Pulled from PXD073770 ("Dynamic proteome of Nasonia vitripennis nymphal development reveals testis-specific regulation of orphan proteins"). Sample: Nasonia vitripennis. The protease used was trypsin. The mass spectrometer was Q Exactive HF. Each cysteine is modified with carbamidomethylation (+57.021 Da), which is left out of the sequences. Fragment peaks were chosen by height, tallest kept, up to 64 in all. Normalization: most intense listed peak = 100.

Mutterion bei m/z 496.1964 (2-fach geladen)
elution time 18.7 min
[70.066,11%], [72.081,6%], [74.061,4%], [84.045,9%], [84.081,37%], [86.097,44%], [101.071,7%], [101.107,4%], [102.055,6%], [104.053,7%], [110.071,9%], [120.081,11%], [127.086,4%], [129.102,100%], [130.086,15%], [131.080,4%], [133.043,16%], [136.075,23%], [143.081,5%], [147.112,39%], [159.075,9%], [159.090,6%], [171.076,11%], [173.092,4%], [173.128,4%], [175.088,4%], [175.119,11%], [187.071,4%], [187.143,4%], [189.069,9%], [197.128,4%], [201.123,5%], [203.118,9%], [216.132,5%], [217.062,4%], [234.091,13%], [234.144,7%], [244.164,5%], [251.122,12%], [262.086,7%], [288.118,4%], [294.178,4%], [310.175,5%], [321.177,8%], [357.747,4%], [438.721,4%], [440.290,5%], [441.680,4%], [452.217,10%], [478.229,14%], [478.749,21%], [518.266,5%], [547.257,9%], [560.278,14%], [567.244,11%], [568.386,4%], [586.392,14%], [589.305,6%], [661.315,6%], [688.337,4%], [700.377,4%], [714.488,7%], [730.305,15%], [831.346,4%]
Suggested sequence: CTYDMSSK, confident
Theoretical neutral mass: 990.3787 Da
Intensity explained: 47%
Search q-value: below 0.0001
What each peak is:
y1	147.112
y2	234.144
y3	321.177
y4	452.217
y5	567.244
y6	730.305
y7	831.346
b2	262.086
y1-H2O	129.102
y1-NH3	130.086
y2-H2O	216.132
a1	133.043
a2	234.091
Imm-T	74.061
Imm-K-NH3	84.081
Imm-K	101.107
Imm-M	104.053
Imm-Y	136.075